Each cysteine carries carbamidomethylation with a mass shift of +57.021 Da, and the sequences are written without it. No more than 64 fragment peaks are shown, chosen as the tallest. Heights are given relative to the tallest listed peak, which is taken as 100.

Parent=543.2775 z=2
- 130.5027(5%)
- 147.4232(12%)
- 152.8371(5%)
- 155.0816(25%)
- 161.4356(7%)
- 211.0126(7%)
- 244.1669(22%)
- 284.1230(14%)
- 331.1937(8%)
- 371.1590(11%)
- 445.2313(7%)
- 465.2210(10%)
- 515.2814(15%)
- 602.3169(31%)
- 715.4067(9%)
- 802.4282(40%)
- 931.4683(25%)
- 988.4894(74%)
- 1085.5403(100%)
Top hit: PGESISPSSPK, probability 0.99
Elemental formula: C46H76N12O18
Theoretical neutral mass: 1084.5401 Da
Precursor error: +0.4 ppm
Matched intensity: 88%
Bond coverage: 8 of 10
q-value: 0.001
From protein: Uncharacterized protein LOC113496067 (LOC113496067, A0A7E5VRR3)
Position in protein: 1410-1420
Neutral mass: 1084.540 Da
Ion assignments: 155.0816 [b2] | 244.1669 [y2] | 284.1230 [b3] | 331.1937 [y3] | 371.1590 [b4] | 515.2814 [y5] | 602.3169 [y6] | 715.4067 [y7] | 802.4282 [y8] | 931.4683 [y9] | 988.4894 [y10] | 1085.5403 [prec]

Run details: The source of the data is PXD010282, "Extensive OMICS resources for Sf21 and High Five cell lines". Species listed for the study: Spodoptera frugiperda and Trichoplusia ni. Sample details: strain: High Five; material: cells; extract: tryptic peptides, high pH reversed-phase prefractionated; method: MaxQuant Andromeda peak list, HCD FTMS. The proteins underwent trypsin digestion. Where isotope peaks gave a fragment's charge, it was converted to its singly charged m/z.